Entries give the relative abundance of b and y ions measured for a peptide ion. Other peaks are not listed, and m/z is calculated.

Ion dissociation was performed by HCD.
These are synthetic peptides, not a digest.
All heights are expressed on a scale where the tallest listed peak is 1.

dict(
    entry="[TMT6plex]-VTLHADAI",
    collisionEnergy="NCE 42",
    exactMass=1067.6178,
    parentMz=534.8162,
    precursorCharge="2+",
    mz=np.array([132.1019, 203.1390, 329.2386, 340.7183, 376.2368, 430.2863, 433.7503, 469.2689, 526.2620, 543.3704, 680.4293]),
    I=np.array([0.050, 0.060, 0.140, 0.560, 0.110, 0.560, 0.620, 0.020, 0.010, 1.000, 0.030]),
    annotation=["y1+", "y2+", "b1+", "b4++", "b5++", "b2+", "b6++", "b7++", "y5+", "b3+", "b4+"]
)

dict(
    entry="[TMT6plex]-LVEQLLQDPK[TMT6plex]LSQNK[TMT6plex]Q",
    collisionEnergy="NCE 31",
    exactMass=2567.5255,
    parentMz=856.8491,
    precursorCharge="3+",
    mz=np.array([343.2543, 442.3227, 571.3653, 699.4238, 700.9349, 758.4484, 811.9977, 812.5079, 822.4777, 833.4678, 868.5397, 879.0197, 925.5920, 935.5618, 946.5519, 999.5911, 1053.6505, 1064.1123, 1113.6465, 1168.6775, 1400.8625]),
    I=np.array([0.040, 0.040, 0.030, 0.030, 1.000, 0.020, 0.020, 0.050, 0.020, 0.030, 0.020, 0.020, 0.030, 0.010, 0.010, 0.010, 0.010, 0.020, 0.020, 0.210, 0.010]),
    annotation=["b1+", "b2+", "b3+", "b4+", "y8++", "y9++", "b10++", "b5+", "y10++", "y5+", "b11++", "y11++", "b6+", "y12++", "y6+", "y13++", "b7+", "y14++", "y15++", "b8+", "y8+"]
)

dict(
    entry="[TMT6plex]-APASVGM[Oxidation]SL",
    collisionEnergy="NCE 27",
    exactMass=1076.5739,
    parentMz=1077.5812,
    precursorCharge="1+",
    mz=np.array([301.2073, 366.1693, 398.2601, 423.1908, 469.2972, 522.2592, 556.3292, 609.2913, 655.3976, 680.3284, 712.4191, 777.3811, 859.4545, 946.4865]),
    I=np.array([0.550, 0.010, 0.040, 0.030, 0.290, 0.030, 0.380, 0.050, 0.670, 0.010, 0.200, 1.000, 0.200, 0.150]),
    annotation=["b1+", "y3+", "b2+", "y4+", "b3+", "y5+", "b4+", "y6+", "b5+", "y7+", "b6+", "y8+", "b7+", "b8+"]
)

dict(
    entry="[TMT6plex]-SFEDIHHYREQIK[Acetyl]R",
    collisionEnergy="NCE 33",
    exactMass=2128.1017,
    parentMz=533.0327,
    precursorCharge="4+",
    mz=np.array([175.1190, 317.2022, 345.2245, 391.2159, 436.2591, 436.9022, 458.3085, 464.2707, 474.5969, 479.7452, 512.9392, 517.7907, 548.2747, 586.3202, 593.3132, 604.9762, 652.3373, 654.8496, 708.3402, 711.3917, 715.4097, 768.9052, 821.4243, 833.4265, 906.9606, 958.4832]),
    I=np.array([0.040, 0.020, 0.020, 0.100, 0.030, 0.400, 0.020, 0.050, 0.460, 0.060, 0.040, 0.280, 0.020, 1.000, 0.060, 0.010, 0.010, 0.270, 0.640, 0.020, 0.020, 0.020, 0.150, 0.010, 0.010, 0.020]),
    annotation=["y1+", "b1+", "y2+", "y8+++", "y6++", "y9+++", "y3+", "b2+", "y10+++", "b6++", "y11+++", "y7++", "b7++", "y8++", "b3+", "y13+++", "b13+++", "y9++", "b4+", "y10++", "y5+", "y11++", "b5+", "y12++", "y13++", "b6+"]
)

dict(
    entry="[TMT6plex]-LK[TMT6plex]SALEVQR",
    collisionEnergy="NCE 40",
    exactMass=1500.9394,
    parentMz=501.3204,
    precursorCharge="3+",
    mz=np.array([175.1190, 303.1775, 343.2543, 350.7597, 394.2757, 402.2459, 429.7943, 486.3363, 531.2885, 550.8576, 580.3535, 600.3918, 644.3726, 664.4211, 715.4097, 802.4418, 858.5813, 971.6653, 1100.7080]),
    I=np.array([0.780, 0.070, 0.130, 0.090, 0.160, 0.280, 0.530, 0.490, 0.080, 1.000, 0.160, 0.120, 0.090, 0.090, 0.070, 0.150, 0.030, 0.020, 0.050]),
    annotation=["y1+", "y2+", "b1+", "b2++", "b3++", "y3+", "b4++", "b5++", "y4+", "b6++", "y8++", "b7++", "y5+", "b8++", "y6+", "y7+", "b4+", "b5+", "b6+"]
)

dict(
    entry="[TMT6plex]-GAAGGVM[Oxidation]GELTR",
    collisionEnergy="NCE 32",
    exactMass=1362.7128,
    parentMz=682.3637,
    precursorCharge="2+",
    mz=np.array([175.1190, 276.1666, 287.1917, 358.2288, 389.2507, 429.2659, 486.2874, 518.2933, 543.3088, 575.3148, 642.3773, 722.3502, 789.4127, 846.4341, 878.4400, 935.4615, 975.4767, 1006.4986, 1077.5358, 1088.5608, 1189.6084]),
    I=np.array([1.000, 0.090, 0.290, 0.470, 0.590, 0.420, 0.200, 0.030, 0.230, 0.200, 0.700, 0.050, 0.220, 0.070, 0.040, 0.130, 0.410, 0.150, 0.080, 0.130, 0.160]),
    annotation=["y1+", "y2+", "b1+", "b2+", "y3+", "b3+", "b4+", "y4+", "b5+", "y5+", "b6+", "y6+", "b7+", "b8+", "y8+", "y9+", "b9+", "y10+", "y11+", "b10+", "b11+"]
)

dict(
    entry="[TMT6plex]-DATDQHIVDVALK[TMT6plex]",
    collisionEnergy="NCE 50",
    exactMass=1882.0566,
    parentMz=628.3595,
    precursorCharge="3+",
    mz=np.array([345.1971, 376.2757, 416.2343, 449.2168, 489.3598, 517.2819, 560.3969, 632.3089, 659.4653, 760.3675, 774.4922, 873.5607]),
    I=np.array([0.250, 0.220, 0.180, 0.020, 0.100, 0.160, 0.070, 1.000, 0.040, 0.350, 0.020, 0.010]),
    annotation=["b1+", "y1+", "b2+", "b6++", "y2+", "b3+", "y3+", "b4+", "y4+", "b5+", "y5+", "y6+"]
)

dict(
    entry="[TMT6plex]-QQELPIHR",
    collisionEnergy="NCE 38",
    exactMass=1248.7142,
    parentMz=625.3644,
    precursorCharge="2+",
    mz=np.array([175.1190, 312.1779, 358.2288, 486.2874, 522.3147, 615.3300, 635.3987, 728.4140, 764.4413, 825.4668, 892.4999, 938.5508, 1075.6097]),
    I=np.array([1.000, 0.110, 0.350, 0.220, 0.300, 0.670, 0.290, 0.670, 0.100, 0.200, 0.180, 0.360, 0.190]),
    annotation=["y1+", "y2+", "b1+", "b2+", "y4+", "b3+", "y5+", "b4+", "y6+", "b5+", "y7+", "b6+", "b7+"]
)

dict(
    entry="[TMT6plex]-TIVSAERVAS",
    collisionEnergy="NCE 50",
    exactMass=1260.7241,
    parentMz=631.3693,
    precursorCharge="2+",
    mz=np.array([106.0499, 177.0870, 331.2179, 432.2565, 444.3019, 493.7953, 543.3704, 561.2991, 630.4024, 632.3362, 701.4395, 719.3682, 818.4366, 830.4821, 931.5208]),
    I=np.array([0.080, 0.070, 1.000, 0.200, 0.900, 0.070, 0.550, 0.030, 0.490, 0.070, 0.180, 0.060, 0.050, 0.130, 0.040]),
    annotation=["y1+", "y2+", "b1+", "y4+", "b2+", "b7++", "b3+", "y5+", "b4+", "y6+", "b5+", "y7+", "y8+", "b6+", "y9+"]
)